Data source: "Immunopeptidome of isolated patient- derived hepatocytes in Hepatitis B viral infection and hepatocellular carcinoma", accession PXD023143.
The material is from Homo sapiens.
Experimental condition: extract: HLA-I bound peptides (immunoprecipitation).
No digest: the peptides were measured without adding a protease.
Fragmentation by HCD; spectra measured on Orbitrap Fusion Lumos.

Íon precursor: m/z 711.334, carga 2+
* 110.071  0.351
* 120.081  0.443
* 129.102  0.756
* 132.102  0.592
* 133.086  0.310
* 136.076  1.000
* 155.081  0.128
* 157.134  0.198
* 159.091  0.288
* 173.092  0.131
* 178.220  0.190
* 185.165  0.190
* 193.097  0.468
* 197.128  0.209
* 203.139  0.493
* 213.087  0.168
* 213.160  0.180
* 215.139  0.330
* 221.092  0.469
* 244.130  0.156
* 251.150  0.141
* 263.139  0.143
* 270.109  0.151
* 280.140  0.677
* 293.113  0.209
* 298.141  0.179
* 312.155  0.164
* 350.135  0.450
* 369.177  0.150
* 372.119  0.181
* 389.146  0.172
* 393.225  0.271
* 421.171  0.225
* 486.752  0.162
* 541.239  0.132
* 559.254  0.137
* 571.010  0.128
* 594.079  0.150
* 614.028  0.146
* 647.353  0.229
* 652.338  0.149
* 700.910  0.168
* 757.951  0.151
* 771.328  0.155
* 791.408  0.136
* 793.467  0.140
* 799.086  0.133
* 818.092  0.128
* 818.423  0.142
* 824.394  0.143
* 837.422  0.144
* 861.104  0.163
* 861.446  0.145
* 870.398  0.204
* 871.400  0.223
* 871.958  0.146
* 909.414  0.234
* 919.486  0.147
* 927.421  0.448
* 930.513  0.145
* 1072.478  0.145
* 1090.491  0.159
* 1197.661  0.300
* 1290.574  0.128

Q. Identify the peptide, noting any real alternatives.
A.
  WSDLGPDVGYEAI [99%]

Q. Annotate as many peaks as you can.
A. {"y1": 132.102, "imm(Y)": 136.076, "imm(W)": 159.091, "y2": 203.139, "GPD internal": 270.109, "PDV internal": 312.155, "GYE internal": 350.135, "GPDV internal": 369.177, "b3": 389.146, "GYEA internal": 421.171, "b5-H2O": 541.239, "b5": 559.254, "b7": 771.328, "b8": 870.398, "b8 M+1": 871.400, "b9-H2O": 909.414, "b9": 927.421, "b10-H2O": 1072.478, "b10": 1090.491, "b12": 1290.574}

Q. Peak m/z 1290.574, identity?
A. m/z 1290.574 is b12: the first 12 residues (WSDLGPDVGYEA), charge 1+.

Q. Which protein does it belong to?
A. Apoptosis-inducing factor 1, mitochondrial (AIFM1, O95831), residues 483 to 495.